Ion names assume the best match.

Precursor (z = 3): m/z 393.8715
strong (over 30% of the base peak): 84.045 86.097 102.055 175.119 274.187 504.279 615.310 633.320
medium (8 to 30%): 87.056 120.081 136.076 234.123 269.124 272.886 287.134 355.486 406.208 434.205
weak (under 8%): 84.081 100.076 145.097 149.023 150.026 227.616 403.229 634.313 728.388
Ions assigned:
| m/z | ion |
|---|---|
| 86.097 | immonium L/I |
| 274.187 | y2 |
| 615.310 | y5-H2O |
| 102.055 | immonium E |
| 633.320 | y5 |
| 504.279 | y4 |
| 175.119 | y1 |
| 84.045 | immonium E-H2O |
| 287.134 | b3 |
| 120.081 | immonium F |
| 87.056 | immonium N |
| 406.208 | a4 |
| 269.124 | b3-H2O |
| 434.205 | b4 |
| 403.229 | y3 |
| 728.388 | y6-H2O |
| 145.097 | a2 |
Shortlist:
  ATNFIETEVR | firm, 99%
Modified residues: none
Molecular formula: C51H82N14O18
Calculated mass: 1178.5932 Da
Backbone bonds with an ion: 7 of 9
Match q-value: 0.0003
Measured neutral mass: 1178.593 Da

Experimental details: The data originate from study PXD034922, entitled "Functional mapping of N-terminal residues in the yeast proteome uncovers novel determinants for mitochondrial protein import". The sample material stems from Saccharomyces cerevisiae. Recorded for this sample: strain: BY4741; material: cells; genotype: MAK3-protein A tagged; treatment: bait Mak3p (NatC); extract: IgG affinity purification of translating ribosomes (sel-TRAP). Digestion enzyme: trypsin. Instrument: Q Exactive (fragmentation by HCD).